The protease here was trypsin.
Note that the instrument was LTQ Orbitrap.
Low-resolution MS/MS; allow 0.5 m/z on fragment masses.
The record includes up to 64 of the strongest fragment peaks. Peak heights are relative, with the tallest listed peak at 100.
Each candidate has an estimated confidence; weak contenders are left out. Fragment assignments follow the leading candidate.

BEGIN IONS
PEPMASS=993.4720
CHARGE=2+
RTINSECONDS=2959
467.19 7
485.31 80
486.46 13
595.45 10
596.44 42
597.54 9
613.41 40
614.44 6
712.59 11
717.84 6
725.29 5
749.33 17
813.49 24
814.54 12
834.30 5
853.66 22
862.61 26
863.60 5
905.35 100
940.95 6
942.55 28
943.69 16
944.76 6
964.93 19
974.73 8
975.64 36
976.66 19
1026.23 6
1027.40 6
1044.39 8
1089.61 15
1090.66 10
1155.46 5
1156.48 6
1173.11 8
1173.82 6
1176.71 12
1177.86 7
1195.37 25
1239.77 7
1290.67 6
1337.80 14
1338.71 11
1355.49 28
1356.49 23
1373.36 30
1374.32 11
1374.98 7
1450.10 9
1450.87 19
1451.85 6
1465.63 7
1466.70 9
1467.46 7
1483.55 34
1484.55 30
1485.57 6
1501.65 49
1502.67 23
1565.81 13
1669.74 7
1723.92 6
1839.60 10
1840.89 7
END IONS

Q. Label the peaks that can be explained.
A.
mz,ion
485.31,y5
613.41,y6
712.59,y7
813.49,y8
942.55,y9
1089.61,y10
1176.71,y11
1290.67,y12
1450.87,y13
1565.81,y14
862.61,y16²⁺
1044.39,b9
1501.65,b13
1669.74,b15
595.45,y6-H2O
596.44,y6-NH3
853.66,y16-H2O²⁺
1155.46,b10-H2O
1156.48,b10-NH3
1355.49,b12-H2O
1483.55,b13-H2O
486.46,y5 M+1
597.54,y6-NH3 M+1
614.44,y6 M+1
814.54,y8 M+1
943.69,y9 M+1
1090.66,y10 M+1
1177.86,y11 M+1
1356.49,b12-H2O M+1
1451.85,y13 M+1
1484.55,b13-H2O M+1
1502.67,b13 M+1

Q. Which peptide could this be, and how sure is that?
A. VYGTDC(cam)NSFETVQPAAVK
Est. probability: 0.99
Runners-up: -

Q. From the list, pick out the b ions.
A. b9, b13 and b15.

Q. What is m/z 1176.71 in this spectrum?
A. The ion y11 gives the peak at m/z 1176.71; it corresponds to the last 11 residues (SFETVQPAAVK), charge 1+.

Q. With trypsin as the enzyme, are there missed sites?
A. Missed sites: 0.